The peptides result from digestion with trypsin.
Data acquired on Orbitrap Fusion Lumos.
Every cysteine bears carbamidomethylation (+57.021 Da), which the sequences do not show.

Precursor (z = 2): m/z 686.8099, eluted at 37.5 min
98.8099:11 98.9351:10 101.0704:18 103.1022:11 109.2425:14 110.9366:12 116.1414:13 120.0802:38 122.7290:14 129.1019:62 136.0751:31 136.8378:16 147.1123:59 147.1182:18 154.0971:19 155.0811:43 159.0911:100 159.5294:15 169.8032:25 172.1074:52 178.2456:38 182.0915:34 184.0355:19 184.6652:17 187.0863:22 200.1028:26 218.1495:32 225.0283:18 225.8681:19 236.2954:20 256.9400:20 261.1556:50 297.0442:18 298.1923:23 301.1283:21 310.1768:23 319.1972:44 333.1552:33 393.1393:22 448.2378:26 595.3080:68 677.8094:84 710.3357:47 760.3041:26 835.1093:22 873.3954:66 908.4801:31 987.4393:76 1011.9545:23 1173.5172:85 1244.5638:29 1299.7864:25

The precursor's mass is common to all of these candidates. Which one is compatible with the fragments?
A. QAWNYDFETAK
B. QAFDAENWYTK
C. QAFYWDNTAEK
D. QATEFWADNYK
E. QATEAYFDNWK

A, which is QAWNYDFETAK. How many b and y ions match? 11 for A, 4 for B, 5 for C, 5 for D and 4 for E.

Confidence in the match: 0.99
Peak assignments:
y1 147.1123
y2 218.1495
y3 319.1972
y4 448.2378
y5 595.3080
y6 710.3357
y7 873.3954
y8 987.4393
y9 1173.5172
y10 1244.5638
b2 200.1028
y1-H2O 129.1019
b2-H2O 182.0915
b6-H2O 760.3041
a1 101.0704
a2 172.1074
p-H2O++ 677.8094
int(WN) 301.1283
int(NYD) 393.1393
immonium F 120.0802
immonium Y 136.0751
immonium W 159.0911